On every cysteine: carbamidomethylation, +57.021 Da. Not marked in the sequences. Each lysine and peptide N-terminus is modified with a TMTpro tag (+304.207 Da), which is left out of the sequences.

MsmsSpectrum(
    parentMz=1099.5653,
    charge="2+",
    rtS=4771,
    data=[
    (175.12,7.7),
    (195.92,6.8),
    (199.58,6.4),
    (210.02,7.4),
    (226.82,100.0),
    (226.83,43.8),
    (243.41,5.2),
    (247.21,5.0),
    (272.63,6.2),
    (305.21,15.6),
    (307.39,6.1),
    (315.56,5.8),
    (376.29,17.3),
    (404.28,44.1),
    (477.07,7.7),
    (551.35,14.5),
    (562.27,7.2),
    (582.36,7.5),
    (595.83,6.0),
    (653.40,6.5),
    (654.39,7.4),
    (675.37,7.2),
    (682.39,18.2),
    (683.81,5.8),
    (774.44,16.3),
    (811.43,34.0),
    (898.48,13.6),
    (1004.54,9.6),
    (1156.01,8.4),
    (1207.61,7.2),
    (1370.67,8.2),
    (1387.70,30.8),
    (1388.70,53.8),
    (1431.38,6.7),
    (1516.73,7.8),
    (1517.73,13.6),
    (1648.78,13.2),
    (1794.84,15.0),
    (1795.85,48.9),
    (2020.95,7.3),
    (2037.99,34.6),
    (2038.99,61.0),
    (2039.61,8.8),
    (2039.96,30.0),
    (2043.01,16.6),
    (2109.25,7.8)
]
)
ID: VFMQ[+0.9840]PASEGTGIIAGGAMR
Certainty: probable
Could also be: -
Modified residues: deamidation on Q4 | Share of listed intensity explained: 30% | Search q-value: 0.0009 | Observed mass: 2197.116 Da | Order not shown by the fragments: P5-I12, A14-M18
Annotated peaks:
- b1+, 404.28
- b4+, 811.43
- y15+, 1387.70
- b3+, 682.39
- a1+, 376.29
- tag ion, 305.21
- y18+, 1794.84
- b2+, 551.35
- y16+ iso1, 1517.73
- y15-NH3+, 1370.67
- y16+, 1516.73
- y1+, 175.12
- a3+, 654.39
- y7+, 675.37
- y6+, 562.27

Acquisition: Proteins were cut into peptides with trypsin. These spectra were measured on Orbitrap Fusion Lumos.